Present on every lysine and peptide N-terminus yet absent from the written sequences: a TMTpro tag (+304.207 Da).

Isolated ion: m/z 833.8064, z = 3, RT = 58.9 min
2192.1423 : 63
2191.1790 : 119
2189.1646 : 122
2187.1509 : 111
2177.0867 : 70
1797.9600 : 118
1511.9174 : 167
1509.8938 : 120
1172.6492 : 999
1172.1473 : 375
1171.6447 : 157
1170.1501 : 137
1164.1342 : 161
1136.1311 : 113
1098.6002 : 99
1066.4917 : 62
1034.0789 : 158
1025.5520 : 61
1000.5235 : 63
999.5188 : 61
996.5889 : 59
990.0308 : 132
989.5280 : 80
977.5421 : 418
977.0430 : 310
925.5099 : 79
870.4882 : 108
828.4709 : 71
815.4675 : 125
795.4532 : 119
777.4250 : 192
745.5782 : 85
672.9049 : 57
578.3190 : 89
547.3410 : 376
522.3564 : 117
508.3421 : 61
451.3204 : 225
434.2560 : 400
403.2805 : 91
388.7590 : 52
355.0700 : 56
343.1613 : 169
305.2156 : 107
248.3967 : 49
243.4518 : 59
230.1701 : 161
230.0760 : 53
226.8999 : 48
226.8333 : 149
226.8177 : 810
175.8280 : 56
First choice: ELPPEERPAAGAVINEAK (0.90)
Elemental formula: C98[13C]14H185N25[15N]4O34; Monoisotopic mass: 2498.3990 Da; Backbone bonds with an ion: 7 of 17; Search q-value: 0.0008; Measured neutral mass: 2498.397 Da; Order not fixed by the main ion series: P3-E5, P8-E16
Annotation:
305.22  tag ion
434.26  b1
451.32  y1
522.36  y2
547.34  b2
578.32  b7++
815.47  y13++
870.49  b5
977.04  y16++
977.54  y16++ 13C
989.53  b16++
990.03  b16++ 13C
999.52  b6
1000.52  b6 13C

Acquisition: The proteins had been digested by trypsin. Run on Orbitrap Fusion Lumos.